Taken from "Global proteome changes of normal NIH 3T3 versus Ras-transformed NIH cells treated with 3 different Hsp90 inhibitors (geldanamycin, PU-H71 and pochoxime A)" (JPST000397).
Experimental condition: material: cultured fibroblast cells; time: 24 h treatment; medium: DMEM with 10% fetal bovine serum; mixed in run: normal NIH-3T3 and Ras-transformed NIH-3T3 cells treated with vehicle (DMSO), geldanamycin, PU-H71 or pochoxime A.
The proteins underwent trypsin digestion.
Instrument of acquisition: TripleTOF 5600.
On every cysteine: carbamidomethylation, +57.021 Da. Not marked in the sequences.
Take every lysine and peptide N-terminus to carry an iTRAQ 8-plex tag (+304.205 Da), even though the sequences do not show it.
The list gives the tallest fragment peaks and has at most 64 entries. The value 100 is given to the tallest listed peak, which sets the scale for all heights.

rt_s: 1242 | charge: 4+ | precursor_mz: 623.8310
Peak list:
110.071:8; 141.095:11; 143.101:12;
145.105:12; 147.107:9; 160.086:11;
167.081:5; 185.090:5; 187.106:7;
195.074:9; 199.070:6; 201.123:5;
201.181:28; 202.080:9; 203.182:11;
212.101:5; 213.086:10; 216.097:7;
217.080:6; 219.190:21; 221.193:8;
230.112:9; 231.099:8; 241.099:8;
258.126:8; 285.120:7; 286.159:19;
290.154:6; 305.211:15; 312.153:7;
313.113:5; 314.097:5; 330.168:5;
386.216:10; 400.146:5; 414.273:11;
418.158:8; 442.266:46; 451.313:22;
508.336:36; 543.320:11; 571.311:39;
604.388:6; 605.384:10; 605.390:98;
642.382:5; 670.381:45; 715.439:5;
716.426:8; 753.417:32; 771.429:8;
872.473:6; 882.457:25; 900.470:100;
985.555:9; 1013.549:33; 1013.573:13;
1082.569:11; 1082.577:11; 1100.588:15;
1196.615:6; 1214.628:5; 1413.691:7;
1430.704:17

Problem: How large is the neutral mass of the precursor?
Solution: Evaluating 4 × (m/z − 1.00728) gives 2491.295 Da.

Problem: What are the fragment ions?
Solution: [(451.313, "y1"), (508.336, "y2"), (605.390, "y3"), (442.266, "b1"), (571.311, "b2"), (286.159, "b2(2+)"), (670.381, "b3"), (771.429, "b4"), (386.216, "b4(2+)"), (900.470, "b5"), (1013.549, "b6"), (1100.588, "b7"), (1214.628, "b8"), (1430.704, "b10"), (715.439, "y4-H2O"), (716.426, "y4-NH3"), (753.417, "b4-H2O"), (882.457, "b5-H2O"), (1082.577, "b7-H2O"), (1196.615, "b8-H2O"), (1413.691, "b10-NH3"), (414.273, "a1"), (543.320, "a2"), (642.382, "a3"), (872.473, "a5"), (985.555, "a6"), (199.070, "internal-TD-H2O"), (201.123, "internal-VT"), (202.080, "internal-SN"), (212.101, "internal-TQ-H2O"), (213.086, "internal-TE-H2O"), (216.097, "internal-NT"), (217.080, "internal-TD"), (230.112, "internal-TQ"), (231.099, "internal-TE"), (418.158, "internal-SNTD"), (110.071, "imm(H)"), (305.211, "whole tag")]

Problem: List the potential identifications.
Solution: HEVTEISNTDVETQPGK
Estimated probability: 99%

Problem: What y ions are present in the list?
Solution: y1, y2 and y3.

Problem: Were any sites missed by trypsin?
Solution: Zero.

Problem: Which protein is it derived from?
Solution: AHNAK nucleoprotein (Ahnak, E9Q616), residues 188 to 204.

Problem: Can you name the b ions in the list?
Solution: b1, b2, b3, b4, b5, b6, b7, b8 and b10.